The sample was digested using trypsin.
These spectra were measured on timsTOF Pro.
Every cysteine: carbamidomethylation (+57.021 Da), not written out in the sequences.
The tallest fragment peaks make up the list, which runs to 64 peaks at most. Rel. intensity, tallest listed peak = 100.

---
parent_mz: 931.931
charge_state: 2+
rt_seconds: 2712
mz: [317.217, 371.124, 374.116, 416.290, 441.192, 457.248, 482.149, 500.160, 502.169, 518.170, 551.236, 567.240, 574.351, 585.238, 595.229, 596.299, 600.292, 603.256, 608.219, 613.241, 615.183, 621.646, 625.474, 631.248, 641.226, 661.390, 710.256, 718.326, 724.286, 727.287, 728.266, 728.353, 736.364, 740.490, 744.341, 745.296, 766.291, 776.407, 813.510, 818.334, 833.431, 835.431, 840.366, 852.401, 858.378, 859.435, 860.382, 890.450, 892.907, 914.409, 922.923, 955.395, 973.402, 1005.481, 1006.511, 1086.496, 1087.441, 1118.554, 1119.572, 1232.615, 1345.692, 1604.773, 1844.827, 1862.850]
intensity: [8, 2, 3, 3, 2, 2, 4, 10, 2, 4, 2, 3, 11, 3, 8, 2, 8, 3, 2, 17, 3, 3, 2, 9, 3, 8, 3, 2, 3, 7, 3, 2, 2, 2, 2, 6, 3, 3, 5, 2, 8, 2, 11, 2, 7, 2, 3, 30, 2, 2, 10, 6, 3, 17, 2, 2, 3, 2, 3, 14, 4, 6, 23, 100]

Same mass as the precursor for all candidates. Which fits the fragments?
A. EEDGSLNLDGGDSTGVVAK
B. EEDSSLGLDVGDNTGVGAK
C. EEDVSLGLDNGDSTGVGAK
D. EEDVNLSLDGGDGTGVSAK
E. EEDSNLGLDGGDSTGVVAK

Candidate A.

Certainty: very strong
Interpreted peaks: 1862.850 [p], 890.450 [y10], 1005.481 [y11], 613.241 [b6-H2O], 1232.615 [y13], 840.366 [b8-H2O], 574.351 [y6], 500.160 [b5-H2O], 922.923 [p-H2O++], 631.248 [b6], 661.390 [y7], 833.431 [y9], 317.217 [y3], 727.287 [b7-H2O], 858.378 [b8], 1604.773 [y17], 745.296 [b7], 955.395 [b9-H2O], 518.170 [b5], 1345.692 [y14], 416.290 [y4], 374.116 [b3], 776.407 [y8], 973.402 [b9], 603.256 [a6], 728.266 [b7-NH3], 1087.441 [b11], 1118.554 [y12], 736.364 [y16-H2O++]